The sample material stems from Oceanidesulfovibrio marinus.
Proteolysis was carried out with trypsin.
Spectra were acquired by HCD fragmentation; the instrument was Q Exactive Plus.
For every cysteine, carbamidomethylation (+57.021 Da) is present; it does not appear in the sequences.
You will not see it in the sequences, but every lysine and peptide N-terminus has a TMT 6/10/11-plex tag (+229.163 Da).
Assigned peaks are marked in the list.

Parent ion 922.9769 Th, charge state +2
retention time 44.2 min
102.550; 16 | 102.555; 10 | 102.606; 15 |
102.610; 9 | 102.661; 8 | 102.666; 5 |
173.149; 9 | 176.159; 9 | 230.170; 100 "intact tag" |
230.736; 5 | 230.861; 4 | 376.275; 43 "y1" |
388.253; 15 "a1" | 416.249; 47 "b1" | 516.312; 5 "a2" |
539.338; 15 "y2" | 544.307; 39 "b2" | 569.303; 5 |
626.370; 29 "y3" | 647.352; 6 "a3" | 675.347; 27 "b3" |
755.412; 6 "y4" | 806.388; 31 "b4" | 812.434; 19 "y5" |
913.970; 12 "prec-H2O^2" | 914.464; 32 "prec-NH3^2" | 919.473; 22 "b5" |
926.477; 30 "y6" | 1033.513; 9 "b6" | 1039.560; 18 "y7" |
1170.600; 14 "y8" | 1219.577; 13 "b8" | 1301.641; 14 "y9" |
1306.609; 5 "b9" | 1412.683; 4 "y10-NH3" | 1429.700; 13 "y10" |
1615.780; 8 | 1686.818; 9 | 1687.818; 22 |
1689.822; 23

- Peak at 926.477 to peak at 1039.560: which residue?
  The interval measures 113.083 and matches leucine or isoleucine (L/I), residue mass 113.084.

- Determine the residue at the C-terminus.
  Lysine (K).

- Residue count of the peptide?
  Residues: 11.

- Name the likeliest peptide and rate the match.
  1) WQMMINGESYK [0.99]

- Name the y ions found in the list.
  y1, y2, y3, y4, y5, y6, y7, y8, y9 and y10.

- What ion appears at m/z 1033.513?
  The signal at m/z 1033.513 is annotated b6: the first 6 residues (WQMMIN), charge 1+.